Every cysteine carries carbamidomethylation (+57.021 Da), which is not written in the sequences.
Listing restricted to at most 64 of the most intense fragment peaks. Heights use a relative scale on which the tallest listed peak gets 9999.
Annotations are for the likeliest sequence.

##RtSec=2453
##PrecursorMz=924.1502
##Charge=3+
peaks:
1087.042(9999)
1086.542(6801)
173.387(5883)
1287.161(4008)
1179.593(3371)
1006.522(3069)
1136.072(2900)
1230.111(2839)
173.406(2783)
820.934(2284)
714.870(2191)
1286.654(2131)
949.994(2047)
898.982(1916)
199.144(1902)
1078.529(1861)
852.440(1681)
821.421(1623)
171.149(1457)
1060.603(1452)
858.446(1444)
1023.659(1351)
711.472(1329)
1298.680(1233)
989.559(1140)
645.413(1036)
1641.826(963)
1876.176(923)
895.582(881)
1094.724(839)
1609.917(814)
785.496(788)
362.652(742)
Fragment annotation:
* 171.149 = a2
* 199.144 = b2
* 645.413 = y5
* 820.934 = y15 2+
* 898.982 = y17 2+
* 989.559 = y8
* 1006.522 = y19 2+
* 1060.603 = y9
* 1086.542 = y20 2+
* 1087.042 = y20 2+ 13C
* 1136.072 = y21 2+
* 1179.593 = y22 2+
* 1230.111 = y23 2+
* 1286.654 = y24 2+
* 1287.161 = y24 2+ 13C
First choice: VVLTSVCNTGVGADVTHAGTWPIFLR (90%)
Modified residues: only the fixed ones
Calculated monoisotopic mass: 2769.4272 Da
Precursor error: +0.6 ppm
Bond coverage: 11 of 25
Organism: Ferrimicrobium acidiphilum
Precursor neutral mass: 2769.429 Da

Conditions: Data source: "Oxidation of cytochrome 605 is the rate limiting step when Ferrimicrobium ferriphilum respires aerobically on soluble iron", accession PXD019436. Sample: Ferrimicrobium acidiphilum DSM 19497. Sample conditions: run type: fraction series; strain: DSM 19497; material: cells; fraction: basic reverse phase fraction 07. Digestion: trypsin. Instrument and fragmentation method: Orbitrap Fusion, HCD.